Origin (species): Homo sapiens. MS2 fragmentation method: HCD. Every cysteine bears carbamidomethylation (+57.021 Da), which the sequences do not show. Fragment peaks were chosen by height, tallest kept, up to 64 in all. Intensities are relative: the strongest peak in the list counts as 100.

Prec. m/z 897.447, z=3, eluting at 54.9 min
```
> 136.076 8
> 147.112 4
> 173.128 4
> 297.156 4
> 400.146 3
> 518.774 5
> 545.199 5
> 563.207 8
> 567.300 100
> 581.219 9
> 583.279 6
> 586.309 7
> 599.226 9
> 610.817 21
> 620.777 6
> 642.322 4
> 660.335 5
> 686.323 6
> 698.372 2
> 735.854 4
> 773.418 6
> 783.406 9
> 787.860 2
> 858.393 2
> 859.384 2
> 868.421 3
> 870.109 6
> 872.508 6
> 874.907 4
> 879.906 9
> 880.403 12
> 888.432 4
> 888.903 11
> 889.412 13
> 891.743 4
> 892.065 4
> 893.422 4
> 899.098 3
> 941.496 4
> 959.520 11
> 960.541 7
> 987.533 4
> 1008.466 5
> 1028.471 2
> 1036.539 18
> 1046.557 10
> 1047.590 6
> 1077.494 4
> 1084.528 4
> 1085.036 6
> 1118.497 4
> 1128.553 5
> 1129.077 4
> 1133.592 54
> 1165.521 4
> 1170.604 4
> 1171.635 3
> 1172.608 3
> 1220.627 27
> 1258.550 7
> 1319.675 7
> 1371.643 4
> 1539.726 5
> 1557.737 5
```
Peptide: SSSSSYPAQISYLVSPPGVSIASYSR
Confidence: 0.90
PTMs: none; Molecular formula: C119H184N30O41; Calculated monoisotopic mass: 2689.3235 Da; Share of listed intensity explained: 59%; Species: Homo sapiens; Residues the ladder does not order: S1-Y6, P7-I10, S11-Y12, P17-V19, S20-I21, A22-R26
Explained peaks: Y immonium (136.076); internal PAQ (297.156); y10^2 (518.774); y11^2 (567.300); b6-H2O (581.219); y5 (583.279); b6 (599.226); y12^2 (610.817); internal PAQISY (660.335); y7 (783.406); b10 (1008.466); y10 (1036.539); y20^2 (1046.557); b11-H2O (1077.494); y11 (1133.592); y12 (1220.627); b12 (1258.550); y13 (1319.675); b13 (1371.643); b15-H2O (1539.726); b15 (1557.737)